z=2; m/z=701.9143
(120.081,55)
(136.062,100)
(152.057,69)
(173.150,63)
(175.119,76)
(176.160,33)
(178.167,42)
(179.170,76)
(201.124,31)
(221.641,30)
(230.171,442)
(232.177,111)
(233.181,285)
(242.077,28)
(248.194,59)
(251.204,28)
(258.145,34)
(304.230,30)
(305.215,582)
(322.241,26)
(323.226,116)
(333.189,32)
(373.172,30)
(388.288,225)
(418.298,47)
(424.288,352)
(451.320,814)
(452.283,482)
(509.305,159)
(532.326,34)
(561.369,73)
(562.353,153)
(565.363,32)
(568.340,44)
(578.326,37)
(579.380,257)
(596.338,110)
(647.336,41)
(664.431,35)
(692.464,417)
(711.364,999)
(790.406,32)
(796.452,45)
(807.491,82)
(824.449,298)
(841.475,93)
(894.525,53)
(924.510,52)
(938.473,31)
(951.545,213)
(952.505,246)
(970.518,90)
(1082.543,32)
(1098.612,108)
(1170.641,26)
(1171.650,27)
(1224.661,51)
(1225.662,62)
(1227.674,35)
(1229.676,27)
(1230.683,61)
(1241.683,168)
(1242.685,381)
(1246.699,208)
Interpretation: (tmtpro)-FGSDLQK(tmtpro) (prob. 99%)
PTMs: a TMTpro tag on the N-terminus and a TMTpro tag on K7 | Calculated mass: 1401.8113 Da | Cleavages seen: 6 of 6 | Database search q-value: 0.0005 | Source protein: Serine/threonine-protein kinase VRK1 (Vrk1, Q80X41) | Position in protein: 134-140 | Taxon: Mus musculus | Observed mass: 1401.814 Da
Matched peaks: 451.32 = y1, 579.38 = y2, 692.46 = y3, 807.49 = y4, 894.53 = y5, 951.55 = y6, 452.28 = b1, 509.31 = b2, 596.34 = b3, 711.36 = b4, 824.45 = b5, 952.51 = b6, 561.37 = y2-H2O, 562.35 = y2-NH3, 578.33 = b3-H2O, 424.29 = a1, 568.34 = a3, 796.45 = a5, 924.51 = a6, 373.17 = GSDL internal, 120.08 = imm(F), 305.22 = tag ion

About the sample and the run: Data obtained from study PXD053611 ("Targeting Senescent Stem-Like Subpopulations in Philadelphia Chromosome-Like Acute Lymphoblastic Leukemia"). The sample analysed here came from Mus musculus. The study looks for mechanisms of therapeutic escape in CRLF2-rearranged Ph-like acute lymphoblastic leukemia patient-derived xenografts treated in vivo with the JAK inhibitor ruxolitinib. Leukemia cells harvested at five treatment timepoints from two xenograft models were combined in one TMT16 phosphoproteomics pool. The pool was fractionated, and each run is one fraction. The sample: run type: fraction series; material: leukemia cells from xenograft; health: CRLF2-rearranged Ph-like B-cell acute lymphoblastic leukemia; treatment: ruxolitinib in vivo; extract: TiO2 phosphopeptide enrichment; mixed channels: ruxolitinib 0, 3, 7, 28, 56 days in two xenograft models; fraction: 4. The protein sample was treated with trypsin for digestion. The peptide ions were fragmented by HCD; the mass spectrometer was Q Exactive HF.